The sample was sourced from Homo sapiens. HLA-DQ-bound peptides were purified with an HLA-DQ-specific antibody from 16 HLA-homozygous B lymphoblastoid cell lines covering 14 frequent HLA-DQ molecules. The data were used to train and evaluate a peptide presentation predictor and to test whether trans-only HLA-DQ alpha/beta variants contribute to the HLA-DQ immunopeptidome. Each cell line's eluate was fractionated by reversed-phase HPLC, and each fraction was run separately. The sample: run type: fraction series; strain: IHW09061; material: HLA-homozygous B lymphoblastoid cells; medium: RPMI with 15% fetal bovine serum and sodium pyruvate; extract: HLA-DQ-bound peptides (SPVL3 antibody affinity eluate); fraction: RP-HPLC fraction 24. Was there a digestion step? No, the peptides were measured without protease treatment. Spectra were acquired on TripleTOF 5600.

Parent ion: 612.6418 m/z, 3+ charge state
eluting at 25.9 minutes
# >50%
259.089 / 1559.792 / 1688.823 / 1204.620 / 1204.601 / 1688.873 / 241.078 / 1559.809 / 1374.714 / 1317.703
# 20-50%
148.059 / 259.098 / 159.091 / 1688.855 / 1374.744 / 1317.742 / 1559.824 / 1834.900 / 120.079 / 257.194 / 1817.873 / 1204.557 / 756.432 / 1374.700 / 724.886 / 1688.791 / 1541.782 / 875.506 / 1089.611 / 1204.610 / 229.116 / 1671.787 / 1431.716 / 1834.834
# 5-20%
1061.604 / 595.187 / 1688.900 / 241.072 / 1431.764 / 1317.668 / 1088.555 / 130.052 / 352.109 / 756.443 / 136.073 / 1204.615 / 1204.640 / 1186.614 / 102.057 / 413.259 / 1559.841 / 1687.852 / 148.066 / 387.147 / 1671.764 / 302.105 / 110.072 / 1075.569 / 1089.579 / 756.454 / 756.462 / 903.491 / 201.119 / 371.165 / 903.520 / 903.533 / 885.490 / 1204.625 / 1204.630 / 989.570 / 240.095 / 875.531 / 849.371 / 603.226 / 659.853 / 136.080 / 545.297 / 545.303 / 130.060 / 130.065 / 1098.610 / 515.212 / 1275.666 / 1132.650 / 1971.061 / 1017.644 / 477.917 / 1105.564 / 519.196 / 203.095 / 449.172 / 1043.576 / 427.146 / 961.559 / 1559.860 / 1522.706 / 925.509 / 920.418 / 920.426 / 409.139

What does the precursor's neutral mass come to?
Neutral mass: 1834.904 Da; formula: (m/z − 1.00728) × 3.

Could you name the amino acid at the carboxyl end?
Glutamate, symbol E.

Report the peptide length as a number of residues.
Residue count: 16.

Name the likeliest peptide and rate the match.
VGKARLMFWDLGGQEE [0.99]

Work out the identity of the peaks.
Imm-F (120.079), y1-H2O (130.052), y1 (148.059), Imm-W (159.091), a3 (257.194), y2-H2O (259.089), y3-H2O (387.147), int GKAR (413.259), y5 (519.196), b9++ (545.303), b7 (756.454), a8 (875.531), b8 (903.520), a9 (1061.604), b9 (1089.611), b10-H2O (1186.614), b10 (1204.630), b11 (1317.703), b12 (1374.744), b13 (1431.764), b14-H2O (1541.782), b14 (1559.809), b15 (1688.855)

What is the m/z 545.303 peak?
m/z 545.303 is assigned as b9++, that is, the first 9 residues (VGKARLMFW), charge 2+.

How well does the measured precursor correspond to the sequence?
The error is 0.0 ppm relative to the theoretical m/z of 612.6418.

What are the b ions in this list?
b7, b8, b9, b10, b11, b12, b13, b14 and b15.